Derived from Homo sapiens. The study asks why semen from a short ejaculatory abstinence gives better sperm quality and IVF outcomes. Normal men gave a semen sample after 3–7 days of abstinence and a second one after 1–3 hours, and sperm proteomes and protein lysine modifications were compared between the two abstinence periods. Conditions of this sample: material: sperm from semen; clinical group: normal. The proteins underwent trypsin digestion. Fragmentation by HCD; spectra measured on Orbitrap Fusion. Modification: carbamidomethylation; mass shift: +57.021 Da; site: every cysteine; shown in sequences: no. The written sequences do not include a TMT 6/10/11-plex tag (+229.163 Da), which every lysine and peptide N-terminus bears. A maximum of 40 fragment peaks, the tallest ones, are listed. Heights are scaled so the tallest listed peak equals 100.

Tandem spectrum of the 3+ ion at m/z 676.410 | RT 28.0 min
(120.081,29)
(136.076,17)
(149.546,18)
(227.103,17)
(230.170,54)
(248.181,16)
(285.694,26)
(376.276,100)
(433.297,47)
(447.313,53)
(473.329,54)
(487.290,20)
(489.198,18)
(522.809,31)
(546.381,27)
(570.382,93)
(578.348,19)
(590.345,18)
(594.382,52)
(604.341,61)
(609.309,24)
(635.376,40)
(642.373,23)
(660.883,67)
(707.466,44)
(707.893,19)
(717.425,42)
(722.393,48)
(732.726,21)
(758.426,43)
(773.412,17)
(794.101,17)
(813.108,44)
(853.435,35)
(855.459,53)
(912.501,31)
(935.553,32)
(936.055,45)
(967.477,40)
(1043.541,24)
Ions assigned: 376.28 y1; 447.31 y2; 594.38 y3; 707.47 y4; 487.29 b4++; 522.81 b5++; 604.34 b6++; 660.88 b7++; 717.43 b8++; 120.08 immonium F; 136.08 immonium Y; 230.17 tag ion
Proposed peptide: QKEEAYLLFAK
Assignment confidence: 0.99
Elemental formula: C87[13C]12H158N17[15N]3O24
Matched intensity: 39%
Bonds covered: 7 of 10
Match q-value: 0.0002
Source protein: Protein sel-1 homolog 2 (SEL1L2, Q5TEA6)
Species: Homo sapiens
Measured neutral mass: 2026.208 Da